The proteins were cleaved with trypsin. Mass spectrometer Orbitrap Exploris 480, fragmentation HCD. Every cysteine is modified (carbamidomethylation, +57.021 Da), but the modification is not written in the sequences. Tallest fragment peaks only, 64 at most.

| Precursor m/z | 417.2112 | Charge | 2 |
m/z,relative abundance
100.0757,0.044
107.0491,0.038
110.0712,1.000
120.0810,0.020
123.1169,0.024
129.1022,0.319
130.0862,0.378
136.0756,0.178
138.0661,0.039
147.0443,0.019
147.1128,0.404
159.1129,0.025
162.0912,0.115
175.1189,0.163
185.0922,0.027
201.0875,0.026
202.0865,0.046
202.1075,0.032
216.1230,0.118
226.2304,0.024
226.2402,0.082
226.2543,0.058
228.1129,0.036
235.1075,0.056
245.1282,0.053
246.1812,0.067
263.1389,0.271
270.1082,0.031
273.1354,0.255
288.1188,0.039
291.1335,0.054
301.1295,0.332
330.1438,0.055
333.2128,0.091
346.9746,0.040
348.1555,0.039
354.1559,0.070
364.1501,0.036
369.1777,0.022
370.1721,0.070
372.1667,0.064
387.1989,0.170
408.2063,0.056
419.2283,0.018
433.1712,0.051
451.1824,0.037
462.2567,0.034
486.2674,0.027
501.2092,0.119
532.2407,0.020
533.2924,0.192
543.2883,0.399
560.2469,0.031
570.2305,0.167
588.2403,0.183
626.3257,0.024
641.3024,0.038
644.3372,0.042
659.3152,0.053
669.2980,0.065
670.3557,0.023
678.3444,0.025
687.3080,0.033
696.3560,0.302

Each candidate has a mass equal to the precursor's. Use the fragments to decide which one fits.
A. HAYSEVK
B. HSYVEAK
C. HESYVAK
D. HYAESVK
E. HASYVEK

Candidate D: HYAESVK.

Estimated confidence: 99%
Peak assignments:
- 147.1128: y1
- 246.1812: y2
- 333.2128: y3
- 462.2567: y4
- 533.2924: y5
- 696.3560: y6
- 301.1295: b2
- 372.1667: b3
- 501.2092: b4
- 588.2403: b5
- 687.3080: b6
- 129.1022: y1-H2O
- 130.0862: y1-NH3
- 678.3444: y6-H2O
- 354.1559: b3-H2O
- 570.2305: b5-H2O
- 669.2980: b6-H2O
- 273.1354: a2
- 560.2469: a5
- 659.3152: a6
- 408.2063: p-H2O++
- 201.0875: int. AE
- 235.1075: int. YA
- 270.1082: int. AES-H2O
- 288.1188: int. AES
- 364.1501: int. YAE
- 451.1824: int. YAES
- 110.0712: immonium H
- 136.0756: immonium Y